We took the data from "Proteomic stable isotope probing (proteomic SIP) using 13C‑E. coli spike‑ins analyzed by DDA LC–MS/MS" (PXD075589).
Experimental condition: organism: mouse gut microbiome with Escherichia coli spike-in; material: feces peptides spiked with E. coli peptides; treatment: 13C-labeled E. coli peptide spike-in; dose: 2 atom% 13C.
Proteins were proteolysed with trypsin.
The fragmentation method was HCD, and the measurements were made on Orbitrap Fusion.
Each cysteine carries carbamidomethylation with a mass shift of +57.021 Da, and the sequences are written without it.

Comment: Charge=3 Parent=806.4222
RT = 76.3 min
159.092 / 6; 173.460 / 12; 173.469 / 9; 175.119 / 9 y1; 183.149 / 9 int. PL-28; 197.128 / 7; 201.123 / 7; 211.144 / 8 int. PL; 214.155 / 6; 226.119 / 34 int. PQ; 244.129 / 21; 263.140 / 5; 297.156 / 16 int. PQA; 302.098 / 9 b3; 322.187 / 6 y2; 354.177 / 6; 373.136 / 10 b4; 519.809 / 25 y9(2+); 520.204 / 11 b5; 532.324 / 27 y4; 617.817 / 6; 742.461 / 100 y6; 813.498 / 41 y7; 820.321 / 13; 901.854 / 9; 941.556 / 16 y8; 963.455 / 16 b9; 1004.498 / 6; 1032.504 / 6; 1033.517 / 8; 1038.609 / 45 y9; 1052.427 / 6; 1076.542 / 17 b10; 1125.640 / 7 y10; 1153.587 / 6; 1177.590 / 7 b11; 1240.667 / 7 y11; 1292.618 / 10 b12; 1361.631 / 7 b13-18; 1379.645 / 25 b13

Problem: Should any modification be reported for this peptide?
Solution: Yes, as follows: deamidation on N1.

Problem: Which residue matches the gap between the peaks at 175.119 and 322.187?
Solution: The interval measures 147.068 and matches phenylalanine (F), residue mass 147.068.

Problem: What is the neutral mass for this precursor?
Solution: Neutral mass = 3 × (m/z − 1.00728) = 2416.245 Da.

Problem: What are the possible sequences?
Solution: N[+0.9840]GEAFKPAFLTDSPQAPLPIFR
Estimated confidence: very high

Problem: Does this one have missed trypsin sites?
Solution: No missed sites.